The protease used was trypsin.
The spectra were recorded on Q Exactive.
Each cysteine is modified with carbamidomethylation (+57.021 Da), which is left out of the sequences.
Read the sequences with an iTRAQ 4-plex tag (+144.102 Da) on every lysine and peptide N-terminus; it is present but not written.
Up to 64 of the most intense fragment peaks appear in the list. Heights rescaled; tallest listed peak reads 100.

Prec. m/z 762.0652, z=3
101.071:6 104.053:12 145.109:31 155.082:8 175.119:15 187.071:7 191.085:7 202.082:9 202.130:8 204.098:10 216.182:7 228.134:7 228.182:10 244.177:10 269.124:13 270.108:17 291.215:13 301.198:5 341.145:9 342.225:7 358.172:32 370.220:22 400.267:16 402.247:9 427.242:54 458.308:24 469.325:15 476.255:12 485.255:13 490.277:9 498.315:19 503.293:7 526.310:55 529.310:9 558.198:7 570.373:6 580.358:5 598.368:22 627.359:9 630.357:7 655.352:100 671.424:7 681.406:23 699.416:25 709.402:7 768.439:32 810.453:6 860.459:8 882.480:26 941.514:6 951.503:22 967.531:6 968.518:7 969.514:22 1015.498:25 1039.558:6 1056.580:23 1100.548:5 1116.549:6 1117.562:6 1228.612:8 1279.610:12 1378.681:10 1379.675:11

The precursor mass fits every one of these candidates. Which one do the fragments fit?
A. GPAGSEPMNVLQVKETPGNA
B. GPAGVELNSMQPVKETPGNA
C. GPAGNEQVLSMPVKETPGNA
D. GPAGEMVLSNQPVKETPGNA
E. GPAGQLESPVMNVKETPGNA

Option B.

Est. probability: 0.99
Peak annotations:
- y2 +NA, 204.098
- y4 +PG, 358.172
- y7 +KET, 860.459
- y9 +PV, 1056.580
- b1 +G, 202.130
- b3 +PA, 370.220
- b4 +G, 427.242
- b5 +V, 526.310
- b6 +E, 655.352
- b7 +L, 768.439
- b8 +N, 882.480
- b9 +S, 969.514
- b10 +M, 1100.548
- b11 +Q, 1228.612
- y2-17, 187.071
- y4-17, 341.145
- y8-18, 941.514
- y9-17, 1039.558
- b9-18, 951.503
- a3, 342.225
- a5, 498.315
- a6, 627.359
- PG internal, 155.082
- NS internal, 202.082
- LN internal, 228.134
- PGN internal, 269.124
- KE internal, 402.247
- PVK internal, 469.325
- KET internal, 503.293
- PVKE internal, 598.368
- PVKET internal, 699.416
- immonium Q, 101.071
- immonium M, 104.053
- tag ion, 145.109